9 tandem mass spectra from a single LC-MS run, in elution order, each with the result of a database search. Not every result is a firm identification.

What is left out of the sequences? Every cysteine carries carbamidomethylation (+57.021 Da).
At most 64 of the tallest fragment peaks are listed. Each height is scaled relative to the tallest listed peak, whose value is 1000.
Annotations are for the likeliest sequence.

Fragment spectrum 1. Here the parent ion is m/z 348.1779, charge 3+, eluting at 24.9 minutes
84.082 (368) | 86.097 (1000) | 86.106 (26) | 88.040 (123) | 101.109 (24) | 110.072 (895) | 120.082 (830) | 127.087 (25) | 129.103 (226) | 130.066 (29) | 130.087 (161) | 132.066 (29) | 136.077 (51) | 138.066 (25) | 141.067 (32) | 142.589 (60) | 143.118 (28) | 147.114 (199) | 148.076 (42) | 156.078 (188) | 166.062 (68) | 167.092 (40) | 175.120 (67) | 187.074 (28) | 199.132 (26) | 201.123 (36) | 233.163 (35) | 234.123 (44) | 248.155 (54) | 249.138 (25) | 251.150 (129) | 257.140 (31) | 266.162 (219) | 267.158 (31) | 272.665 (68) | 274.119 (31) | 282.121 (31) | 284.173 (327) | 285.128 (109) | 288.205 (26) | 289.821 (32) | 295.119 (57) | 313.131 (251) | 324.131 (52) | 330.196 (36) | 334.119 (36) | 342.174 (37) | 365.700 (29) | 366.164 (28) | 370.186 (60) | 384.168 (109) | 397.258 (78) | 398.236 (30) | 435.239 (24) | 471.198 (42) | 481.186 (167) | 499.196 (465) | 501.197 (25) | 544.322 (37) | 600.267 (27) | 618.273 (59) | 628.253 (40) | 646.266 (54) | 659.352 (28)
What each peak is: 86.10 = imm(L/I), 110.07 = imm(H), 120.08 = imm(F), 499.20 = b4, 84.08 = imm(K-NH3), 284.17 = y2, 313.13 = b2, 129.10 = y1-H2O, 266.16 = y2-H2O, 147.11 = y1, 481.19 = b4-H2O, 130.09 = y1-NH3, 251.15 = int IH, 88.04 = imm(D), 384.17 = b3, 397.26 = y3, 272.67 = y4++, 142.59 = y2++, 618.27 = a5, 295.12 = b2-H2O, 646.27 = b5, 324.13 = int HAD, 148.08 = a1, 471.20 = a4, 628.25 = b5-H2O, 342.17 = p-H2O+++, 544.32 = y4, 289.82 = y7+++, 365.70 = y6++, 659.35 = y5, 187.07 = int AD, 199.13 = y3++, 101.11 = imm(K)
Sequence: (+27.99)-FHADFIHK (prob. 0.85); anything else (prob. 0.15)
Precursor error: +8.3 ppm
Residues whose order the peaks leave open: none

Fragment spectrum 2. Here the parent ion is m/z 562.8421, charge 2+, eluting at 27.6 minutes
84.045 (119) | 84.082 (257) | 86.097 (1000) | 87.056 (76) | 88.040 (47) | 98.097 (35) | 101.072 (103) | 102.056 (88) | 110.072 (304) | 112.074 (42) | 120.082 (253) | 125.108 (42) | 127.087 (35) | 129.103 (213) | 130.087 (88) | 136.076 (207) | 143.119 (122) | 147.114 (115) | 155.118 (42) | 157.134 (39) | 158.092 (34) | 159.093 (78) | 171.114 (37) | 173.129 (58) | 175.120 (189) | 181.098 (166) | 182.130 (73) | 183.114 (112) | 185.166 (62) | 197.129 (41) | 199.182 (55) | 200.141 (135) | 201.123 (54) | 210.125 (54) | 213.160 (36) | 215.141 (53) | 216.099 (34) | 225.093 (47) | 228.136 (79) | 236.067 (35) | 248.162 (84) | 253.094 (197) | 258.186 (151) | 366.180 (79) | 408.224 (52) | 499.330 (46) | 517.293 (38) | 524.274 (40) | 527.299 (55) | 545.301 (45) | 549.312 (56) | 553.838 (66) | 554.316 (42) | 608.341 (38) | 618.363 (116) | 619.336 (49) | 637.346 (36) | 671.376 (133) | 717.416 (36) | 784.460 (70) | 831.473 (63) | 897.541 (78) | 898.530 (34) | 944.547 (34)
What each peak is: nothing assigned
Sequence: no confident match

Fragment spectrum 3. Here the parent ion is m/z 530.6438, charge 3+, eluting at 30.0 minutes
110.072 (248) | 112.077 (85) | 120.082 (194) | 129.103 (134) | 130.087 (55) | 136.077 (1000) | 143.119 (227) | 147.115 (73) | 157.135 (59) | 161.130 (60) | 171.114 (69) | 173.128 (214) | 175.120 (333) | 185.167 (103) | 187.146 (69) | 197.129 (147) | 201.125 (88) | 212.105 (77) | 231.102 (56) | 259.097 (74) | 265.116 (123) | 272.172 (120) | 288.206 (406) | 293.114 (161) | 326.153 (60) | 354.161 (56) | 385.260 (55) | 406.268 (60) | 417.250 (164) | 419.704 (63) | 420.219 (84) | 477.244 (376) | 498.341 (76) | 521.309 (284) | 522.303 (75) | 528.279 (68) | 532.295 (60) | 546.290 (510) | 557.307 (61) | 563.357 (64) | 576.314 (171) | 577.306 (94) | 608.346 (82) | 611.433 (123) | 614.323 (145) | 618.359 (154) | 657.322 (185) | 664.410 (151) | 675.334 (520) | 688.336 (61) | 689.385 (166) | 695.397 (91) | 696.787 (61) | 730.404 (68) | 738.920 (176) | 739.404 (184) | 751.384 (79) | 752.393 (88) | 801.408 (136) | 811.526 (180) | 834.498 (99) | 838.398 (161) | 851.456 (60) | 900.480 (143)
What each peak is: 175.12 = y1, 110.07 = imm(H), 173.13 = a2, 738.92 = y12++, 614.32 = b5, 611.43 = y5, 272.17 = y2, 695.40 = y11++, 201.13 = b2, 608.35 = y10-H2O++, 498.34 = y4, 730.40 = y12-NH3++, 385.26 = y3
Sequence: ISK(+27.99)EQDHIIIIPR (prob. 0.75); anything else (prob. 0.25)

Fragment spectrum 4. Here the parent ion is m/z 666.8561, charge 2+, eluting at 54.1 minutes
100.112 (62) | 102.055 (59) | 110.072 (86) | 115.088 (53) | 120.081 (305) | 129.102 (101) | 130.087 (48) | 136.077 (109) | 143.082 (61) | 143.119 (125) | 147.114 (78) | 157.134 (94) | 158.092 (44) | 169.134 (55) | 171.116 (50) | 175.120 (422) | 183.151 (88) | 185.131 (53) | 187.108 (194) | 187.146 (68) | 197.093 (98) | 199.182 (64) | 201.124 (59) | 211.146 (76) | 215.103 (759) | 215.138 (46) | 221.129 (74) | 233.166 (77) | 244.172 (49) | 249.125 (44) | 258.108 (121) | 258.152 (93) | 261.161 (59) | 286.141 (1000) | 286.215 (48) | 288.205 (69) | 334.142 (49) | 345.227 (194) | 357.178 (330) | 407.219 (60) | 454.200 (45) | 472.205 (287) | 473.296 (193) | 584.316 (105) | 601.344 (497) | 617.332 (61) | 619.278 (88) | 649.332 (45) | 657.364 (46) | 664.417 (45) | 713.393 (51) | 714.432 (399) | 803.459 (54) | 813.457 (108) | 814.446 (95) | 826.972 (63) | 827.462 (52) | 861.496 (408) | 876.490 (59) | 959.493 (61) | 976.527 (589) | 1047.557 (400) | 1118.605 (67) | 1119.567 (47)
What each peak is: 286.14 = b3, 215.10 = b2, 976.53 = y8, 601.34 = y5, 175.12 = y1, 861.50 = y7, 1047.56 = y9, 714.43 = y6, 357.18 = b4, 120.08 = imm(F), 472.21 = b5, 345.23 = y3, 187.11 = a2, 258.11 = int AAD, 584.32 = y5-NH3, 197.09 = b2-H2O, 619.28 = b6, 233.17 = int FI-CO, 288.21 = y2, 1118.61 = y10, 143.08 = int AA, 959.49 = y8-NH3, 261.16 = int FI, 115.09 = int AA-CO, 334.14 = int ADF, 454.20 = b5-H2O, 158.09 = y1-NH3
Sequence: (+27.99)-SVAADFIQQGIR (prob. 0.90)
Precursor error: +10.7 ppm
Residues whose order the peaks leave open: S1-V2

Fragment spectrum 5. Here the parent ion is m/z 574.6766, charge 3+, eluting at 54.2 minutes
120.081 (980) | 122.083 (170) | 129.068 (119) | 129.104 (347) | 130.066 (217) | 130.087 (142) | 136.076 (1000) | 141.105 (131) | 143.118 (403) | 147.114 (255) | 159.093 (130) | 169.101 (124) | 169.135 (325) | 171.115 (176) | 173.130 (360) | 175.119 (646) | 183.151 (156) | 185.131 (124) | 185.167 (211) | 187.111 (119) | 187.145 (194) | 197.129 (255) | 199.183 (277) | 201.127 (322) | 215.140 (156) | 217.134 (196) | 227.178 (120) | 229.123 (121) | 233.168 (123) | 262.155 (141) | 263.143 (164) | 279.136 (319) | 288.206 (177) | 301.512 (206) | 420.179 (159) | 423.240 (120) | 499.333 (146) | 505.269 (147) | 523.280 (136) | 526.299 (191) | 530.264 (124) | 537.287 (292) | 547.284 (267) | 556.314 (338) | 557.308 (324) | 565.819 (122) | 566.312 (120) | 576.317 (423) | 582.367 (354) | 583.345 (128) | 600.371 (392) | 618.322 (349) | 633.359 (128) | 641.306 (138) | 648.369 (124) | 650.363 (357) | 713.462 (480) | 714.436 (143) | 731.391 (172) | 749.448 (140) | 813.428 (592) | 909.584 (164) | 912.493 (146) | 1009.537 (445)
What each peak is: 136.08 = imm(Y), 120.08 = imm(F), 175.12 = y1, 813.43 = y6, 713.46 = b7, 1009.54 = y8, 600.37 = b6, 650.36 = y5, 582.37 = b6-H2O, 537.29 = y4, 197.13 = b2-NH3, 187.15 = int TL-CO, 909.58 = b9, 215.14 = int TL, 505.27 = y8++, 912.49 = y7, 499.33 = b5, 583.35 = b6-NH3, 423.24 = y3
Sequence: K(+14.02)ASVVTLPVYLNFTR (prob. 0.90)
Precursor error: +11.8 ppm
Residues whose order the peaks leave open: K1-V5, F13-T14

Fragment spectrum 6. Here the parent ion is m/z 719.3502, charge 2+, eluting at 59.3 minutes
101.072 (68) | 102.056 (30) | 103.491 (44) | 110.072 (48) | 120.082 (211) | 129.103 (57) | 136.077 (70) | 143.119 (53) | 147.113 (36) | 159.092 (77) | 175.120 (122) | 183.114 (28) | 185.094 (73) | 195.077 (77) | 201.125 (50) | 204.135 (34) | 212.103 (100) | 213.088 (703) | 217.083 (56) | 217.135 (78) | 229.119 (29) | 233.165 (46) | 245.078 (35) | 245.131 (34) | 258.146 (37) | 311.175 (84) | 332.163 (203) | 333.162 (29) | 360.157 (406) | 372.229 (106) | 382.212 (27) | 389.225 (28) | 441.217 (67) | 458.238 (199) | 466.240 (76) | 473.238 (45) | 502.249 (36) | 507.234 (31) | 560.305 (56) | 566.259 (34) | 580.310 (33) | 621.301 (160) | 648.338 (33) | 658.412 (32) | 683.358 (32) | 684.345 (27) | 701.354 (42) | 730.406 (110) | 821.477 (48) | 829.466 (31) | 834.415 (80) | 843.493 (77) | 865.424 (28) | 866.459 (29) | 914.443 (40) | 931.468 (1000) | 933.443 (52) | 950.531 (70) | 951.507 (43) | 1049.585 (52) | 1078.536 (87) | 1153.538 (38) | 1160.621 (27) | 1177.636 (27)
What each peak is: 931.47 = y8, 213.09 = b2, 360.16 = b3, 120.08 = imm(F), 332.16 = a3, 458.24 = y4, 621.30 = y5, 175.12 = y1, 212.10 = int PN, 1078.54 = y9, 311.18 = int PNV, 834.42 = y7, 217.14 = int PF-CO, 195.08 = b2-H2O, 466.24 = y8++, 185.09 = a2, 136.08 = imm(Y), 914.44 = y8-NH3, 245.13 = int PF, 102.06 = imm(E)
Sequence: (+27.99)-SPFFPNVYPGER (prob. 0.90)
Precursor error: +9.3 ppm
Residues whose order the peaks leave open: S1-P2, N6-V7, P9-E11

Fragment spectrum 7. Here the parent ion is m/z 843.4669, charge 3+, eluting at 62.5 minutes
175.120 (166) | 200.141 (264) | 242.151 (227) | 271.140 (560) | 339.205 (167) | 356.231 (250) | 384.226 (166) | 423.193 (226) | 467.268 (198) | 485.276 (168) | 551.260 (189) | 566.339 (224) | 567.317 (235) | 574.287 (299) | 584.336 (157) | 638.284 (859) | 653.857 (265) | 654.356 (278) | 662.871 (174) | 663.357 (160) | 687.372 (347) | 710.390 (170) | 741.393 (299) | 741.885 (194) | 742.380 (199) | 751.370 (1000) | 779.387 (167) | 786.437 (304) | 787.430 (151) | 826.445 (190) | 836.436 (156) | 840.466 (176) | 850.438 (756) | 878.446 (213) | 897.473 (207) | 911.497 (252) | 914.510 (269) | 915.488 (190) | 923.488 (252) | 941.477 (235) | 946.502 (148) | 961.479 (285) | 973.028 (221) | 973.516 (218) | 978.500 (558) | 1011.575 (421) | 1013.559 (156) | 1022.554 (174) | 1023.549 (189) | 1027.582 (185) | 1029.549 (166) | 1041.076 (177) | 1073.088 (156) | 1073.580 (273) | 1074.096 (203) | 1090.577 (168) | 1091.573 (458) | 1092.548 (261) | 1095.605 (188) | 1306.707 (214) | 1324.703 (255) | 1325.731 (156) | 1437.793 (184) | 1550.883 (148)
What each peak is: 751.37 = y6, 638.28 = y5, 850.44 = y7, 271.14 = b3, 978.50 = y8, 1091.57 = y9, 1011.58 = b10, 687.37 = y6-CH4SO, 786.44 = y7-CH4SO, 574.29 = y5-CH4SO, 961.48 = y8-NH3, 654.36 = b13-NH3++, 1073.58 = y9-H2O, 653.86 = b13-H2O++, 200.14 = int GK(+14.02), 1324.70 = b13, 923.49 = y16++, 356.23 = a4, 567.32 = b6-NH3, 242.15 = int LQ, 423.19 = y3, 566.34 = b6-H2O, 973.03 = y17++, 1306.71 = b13-H2O, 467.27 = b5-H2O, 551.26 = y4, 1027.58 = y9-CH4SO, 1437.79 = b14, 662.87 = b13++, 1022.55 = y18++, 710.39 = b14-H2O++, 485.28 = b5, 384.23 = b4, 584.34 = b6, 1013.56 = y18-H2O++, 1073.09 = y19++, 1550.88 = b15
Sequence: VGNLTVVGK(+14.02)EPESILQVLSQM(+15.99)EK (prob. 0.60); VGNLTVVGKE(+14.02)PESILQVLSQM(+15.99)EK (prob. 0.20); anything else (prob. 0.20)
These differ only in where the modification sits.

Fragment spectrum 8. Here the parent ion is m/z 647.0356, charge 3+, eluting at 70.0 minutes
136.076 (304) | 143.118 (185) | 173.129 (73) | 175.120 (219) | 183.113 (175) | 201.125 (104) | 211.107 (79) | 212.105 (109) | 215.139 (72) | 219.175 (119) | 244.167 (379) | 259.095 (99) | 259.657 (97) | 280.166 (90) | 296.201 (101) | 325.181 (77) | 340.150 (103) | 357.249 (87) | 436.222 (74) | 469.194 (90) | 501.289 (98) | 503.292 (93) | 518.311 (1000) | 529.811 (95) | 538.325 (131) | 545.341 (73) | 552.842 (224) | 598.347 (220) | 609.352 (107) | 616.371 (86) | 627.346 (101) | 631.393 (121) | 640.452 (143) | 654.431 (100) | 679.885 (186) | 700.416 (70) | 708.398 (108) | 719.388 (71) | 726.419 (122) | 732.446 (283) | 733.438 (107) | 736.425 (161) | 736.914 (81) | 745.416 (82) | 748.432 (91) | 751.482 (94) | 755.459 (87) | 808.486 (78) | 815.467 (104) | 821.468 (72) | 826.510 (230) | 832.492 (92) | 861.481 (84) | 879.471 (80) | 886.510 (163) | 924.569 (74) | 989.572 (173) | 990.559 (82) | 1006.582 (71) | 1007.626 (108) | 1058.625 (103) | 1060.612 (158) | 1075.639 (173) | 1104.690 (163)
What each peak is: 518.31 = y4, 136.08 = imm(Y), 732.45 = y6, 826.51 = b8, 175.12 = y1, 143.12 = a2, 989.57 = b9, 1060.61 = b10, 631.39 = y5, 654.43 = b6, 501.29 = y4-NH3, 259.66 = y4++, 357.25 = int K(+14.02)LT, 861.48 = y7-H2O, 879.47 = y7, 808.49 = b8-H2O
Sequence: GLVEK(+14.02)LTAYAM(+15.99)TIPFVR (prob. 0.65); GLVE(+14.02)KLTAYAM(+15.99)TIPFVR (prob. 0.25); anything else (prob. 0.10)
These differ only in where the modification sits.

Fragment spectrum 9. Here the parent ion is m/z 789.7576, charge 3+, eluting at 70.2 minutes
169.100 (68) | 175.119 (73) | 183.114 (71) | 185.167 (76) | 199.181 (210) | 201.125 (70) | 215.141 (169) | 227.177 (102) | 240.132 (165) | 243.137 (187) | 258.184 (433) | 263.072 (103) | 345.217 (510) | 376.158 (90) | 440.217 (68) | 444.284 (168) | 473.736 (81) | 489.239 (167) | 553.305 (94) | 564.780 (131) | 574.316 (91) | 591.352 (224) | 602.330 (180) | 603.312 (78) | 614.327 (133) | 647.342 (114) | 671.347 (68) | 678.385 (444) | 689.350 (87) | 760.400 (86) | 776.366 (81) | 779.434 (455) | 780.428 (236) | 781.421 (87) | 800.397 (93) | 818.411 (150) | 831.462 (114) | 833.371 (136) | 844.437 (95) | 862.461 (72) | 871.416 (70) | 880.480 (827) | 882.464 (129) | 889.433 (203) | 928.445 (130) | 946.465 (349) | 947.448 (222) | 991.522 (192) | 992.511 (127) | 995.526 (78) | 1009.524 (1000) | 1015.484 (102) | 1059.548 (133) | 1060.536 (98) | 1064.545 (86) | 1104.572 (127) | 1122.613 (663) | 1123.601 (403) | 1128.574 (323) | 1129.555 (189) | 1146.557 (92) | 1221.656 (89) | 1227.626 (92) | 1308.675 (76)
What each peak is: nothing assigned
Sequence: unknown

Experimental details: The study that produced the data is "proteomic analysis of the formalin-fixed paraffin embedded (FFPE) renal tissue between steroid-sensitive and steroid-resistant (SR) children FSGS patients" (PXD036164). The sample comes from Homo sapiens. FFPE sections deparaffinized (xylene, ethanol series), lysed/reduced/alkylated at 99°C, trypsin digested, C18 desalted; EASY-nLC 1200 C18 75 min gradient on Q Exactive HF-X, DDA, HCD. The sample: material: kidney biopsy, formalin-fixed paraffin-embedded; clinical group: focal segmental glomerulosclerosis (children). Proteins were digested with trypsin. The peptide ions were fragmented by HCD.